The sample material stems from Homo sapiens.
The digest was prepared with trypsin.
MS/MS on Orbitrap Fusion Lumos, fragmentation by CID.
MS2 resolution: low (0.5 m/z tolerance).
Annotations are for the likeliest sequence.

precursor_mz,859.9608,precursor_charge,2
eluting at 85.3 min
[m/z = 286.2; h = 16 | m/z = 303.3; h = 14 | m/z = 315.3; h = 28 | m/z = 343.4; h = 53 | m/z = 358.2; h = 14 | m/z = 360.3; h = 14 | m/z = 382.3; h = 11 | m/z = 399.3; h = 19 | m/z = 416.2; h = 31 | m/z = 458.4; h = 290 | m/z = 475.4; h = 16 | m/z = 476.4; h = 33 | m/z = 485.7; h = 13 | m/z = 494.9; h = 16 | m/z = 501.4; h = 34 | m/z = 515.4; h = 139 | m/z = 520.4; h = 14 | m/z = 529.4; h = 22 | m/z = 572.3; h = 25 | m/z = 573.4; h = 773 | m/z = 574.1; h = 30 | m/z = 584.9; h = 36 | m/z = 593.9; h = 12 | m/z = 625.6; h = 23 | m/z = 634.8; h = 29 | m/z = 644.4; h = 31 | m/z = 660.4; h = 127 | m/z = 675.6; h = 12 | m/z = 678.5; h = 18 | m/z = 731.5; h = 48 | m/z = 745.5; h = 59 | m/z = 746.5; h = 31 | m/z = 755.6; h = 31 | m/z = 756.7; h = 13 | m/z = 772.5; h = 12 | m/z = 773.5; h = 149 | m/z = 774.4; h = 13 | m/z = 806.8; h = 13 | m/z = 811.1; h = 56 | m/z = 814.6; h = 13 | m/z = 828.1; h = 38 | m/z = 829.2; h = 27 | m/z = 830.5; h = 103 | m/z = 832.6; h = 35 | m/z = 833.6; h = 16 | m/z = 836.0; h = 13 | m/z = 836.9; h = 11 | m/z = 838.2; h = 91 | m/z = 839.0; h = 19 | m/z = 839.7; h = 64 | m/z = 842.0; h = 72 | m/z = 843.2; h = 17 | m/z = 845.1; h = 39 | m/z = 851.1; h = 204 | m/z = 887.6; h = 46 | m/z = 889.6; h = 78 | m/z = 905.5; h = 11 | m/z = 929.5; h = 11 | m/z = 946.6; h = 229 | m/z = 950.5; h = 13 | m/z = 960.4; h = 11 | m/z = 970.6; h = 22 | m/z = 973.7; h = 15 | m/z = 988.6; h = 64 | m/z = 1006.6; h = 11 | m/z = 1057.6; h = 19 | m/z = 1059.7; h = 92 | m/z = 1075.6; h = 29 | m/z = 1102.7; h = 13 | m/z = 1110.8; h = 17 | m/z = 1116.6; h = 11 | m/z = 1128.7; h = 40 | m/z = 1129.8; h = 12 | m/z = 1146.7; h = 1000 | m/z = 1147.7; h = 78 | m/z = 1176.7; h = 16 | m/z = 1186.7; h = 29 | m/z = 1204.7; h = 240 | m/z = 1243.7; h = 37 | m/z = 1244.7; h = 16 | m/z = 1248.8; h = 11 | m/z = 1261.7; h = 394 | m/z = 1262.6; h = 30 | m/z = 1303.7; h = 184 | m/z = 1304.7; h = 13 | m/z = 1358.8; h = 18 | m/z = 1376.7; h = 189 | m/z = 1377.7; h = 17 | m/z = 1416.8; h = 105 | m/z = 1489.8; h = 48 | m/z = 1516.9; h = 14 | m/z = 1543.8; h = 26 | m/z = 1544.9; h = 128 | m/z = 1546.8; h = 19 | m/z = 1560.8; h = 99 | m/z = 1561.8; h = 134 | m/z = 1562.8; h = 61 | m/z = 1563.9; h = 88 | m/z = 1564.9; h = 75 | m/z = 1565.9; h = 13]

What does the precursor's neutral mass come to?
Using (m/z − 1.00728) × 2, the mass is 1717.907 Da.

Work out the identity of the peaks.
416.2 is y3, 515.4 is y4, 644.4 is y5, 731.5 is y6, 832.6 is y7, 889.6 is y8, 946.6 is y9, 1059.7 is y10, 1146.7 is y11, 574.1 is y11++, 1261.7 is y12, 1376.7 is y13, 343.4 is b1, 458.4 is b2, 573.4 is b3, 660.4 is b4, 773.5 is b5, 830.5 is b6, 887.6 is b7, 988.6 is b8, 1075.6 is b9, 1204.7 is b10, 1303.7 is b11, 1416.8 is b12, 1544.9 is b13, 1128.7 is y11-H2O, 1243.7 is y12-H2O, 755.6 is b5-H2O, 970.6 is b8-H2O, 1186.7 is b10-H2O, 315.3 is a1, 745.5 is a5, 851.1 is precursor-H2O++, 756.7 is b5-H2O isotope, 774.4 is b5 isotope, 833.6 is y7 isotope, 1129.8 is y11-H2O isotope, 1147.7 is y11 isotope, 1262.6 is y12 isotope, 1304.7 is b11 isotope, 1377.7 is y13 isotope

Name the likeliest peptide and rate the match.
[TMT6plex]-LDDSLGGTSEVIQR - 99%

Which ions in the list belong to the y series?
y3, y4, y5, y6, y7, y8, y9, y10, y11, y12 and y13.

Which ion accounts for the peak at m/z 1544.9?
m/z 1544.9 represents b13, namely the first 13 residues (LDDSLGGTSEVIQ), charge 1+.

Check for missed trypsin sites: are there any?
No.

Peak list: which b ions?
b1, b2, b3, b4, b5, b6, b7, b8, b9, b10, b11, b12 and b13.